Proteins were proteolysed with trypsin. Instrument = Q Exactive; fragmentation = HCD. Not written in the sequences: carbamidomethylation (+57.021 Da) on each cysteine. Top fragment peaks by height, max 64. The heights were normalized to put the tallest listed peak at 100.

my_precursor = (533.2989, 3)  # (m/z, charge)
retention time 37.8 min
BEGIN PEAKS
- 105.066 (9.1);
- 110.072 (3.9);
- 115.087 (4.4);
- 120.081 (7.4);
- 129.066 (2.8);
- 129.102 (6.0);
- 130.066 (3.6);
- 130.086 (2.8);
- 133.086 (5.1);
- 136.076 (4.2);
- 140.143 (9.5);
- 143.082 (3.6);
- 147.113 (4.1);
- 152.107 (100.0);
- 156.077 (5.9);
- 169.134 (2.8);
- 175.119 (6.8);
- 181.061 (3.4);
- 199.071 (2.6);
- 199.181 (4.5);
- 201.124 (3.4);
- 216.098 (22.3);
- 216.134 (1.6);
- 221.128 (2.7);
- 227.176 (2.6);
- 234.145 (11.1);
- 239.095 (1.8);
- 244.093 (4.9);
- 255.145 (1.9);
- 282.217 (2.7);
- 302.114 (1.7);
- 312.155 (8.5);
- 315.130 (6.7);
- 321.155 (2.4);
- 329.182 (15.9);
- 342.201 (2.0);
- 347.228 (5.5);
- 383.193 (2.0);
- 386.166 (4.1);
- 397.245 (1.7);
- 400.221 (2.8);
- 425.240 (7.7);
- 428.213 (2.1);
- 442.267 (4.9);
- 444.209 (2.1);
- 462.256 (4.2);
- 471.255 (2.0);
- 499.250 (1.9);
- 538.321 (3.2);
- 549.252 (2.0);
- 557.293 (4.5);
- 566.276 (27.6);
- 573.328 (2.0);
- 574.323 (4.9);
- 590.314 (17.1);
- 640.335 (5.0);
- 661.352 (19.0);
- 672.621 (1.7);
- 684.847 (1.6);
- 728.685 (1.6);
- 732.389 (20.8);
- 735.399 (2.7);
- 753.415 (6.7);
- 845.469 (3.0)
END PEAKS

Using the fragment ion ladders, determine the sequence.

The neutral mass is 1596.875 Da for the 3+ precursor at m/z 533.2989.

y ladder (C-terminus first), start = water + proton (19.018):
y1 147.113: +128.095 = K
y2 234.145: +87.032 = S
y3 347.228: +113.083 = L/I
y4 462.256: +115.028 = D
y(n) 590.314: +128.058 = a mass that would fit Q, or A + G
y(n) 661.352: +71.038 = A
y(n) 732.389: +71.037 = A
y(n) 845.469: +113.080 = L/I
What is left from the last y ion to MH+: 752.41 = an unread stretch

From a start of one proton (1.007), the b ions read from the N-terminal end:
b2 216.098: +215.091 = a mass that would fit N + T, or Q + S
b3 329.182: +113.084 = L/I
b4 442.267: +113.085 = L/I
b5 557.293: +115.026 = D
b(n) 753.415: +196.122 = a mass that would fit P + V

So far the sequence reads (215.091 Da)LLD(196.122 Da)LAA(128.058 Da)DLSK, with masses in place of the unread parts. Read L as L or I.

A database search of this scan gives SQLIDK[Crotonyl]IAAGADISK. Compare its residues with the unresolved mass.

215.091 Da is SQ, whose residues add up to 215.091.
196.122 Da is K[Crotonyl], whose residues add up to 196.121.
128.058 Da is GA, whose residues add up to 128.059.
The peptide's calculated mass is 1596.872 Da.

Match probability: 0.99
Assignments: 147.113 y1, 234.145 y2, 347.228 y3, 462.256 y4, 590.314 y6, 661.352 y7, 732.389 y8, 845.469 y9, 216.098 b2, 329.182 b3, 442.267 b4, 557.293 b5, 753.415 b6, 129.102 y1-H2O, 130.086 y1-NH3, 216.134 y2-H2O, 199.071 b2-NH3, 312.155 b3-NH3, 425.240 b4-NH3, 735.399 b6-H2O, 244.093 int GAD, 315.130 int AGAD, 342.201 int LID, 538.321 int LIDK[Crotonyl]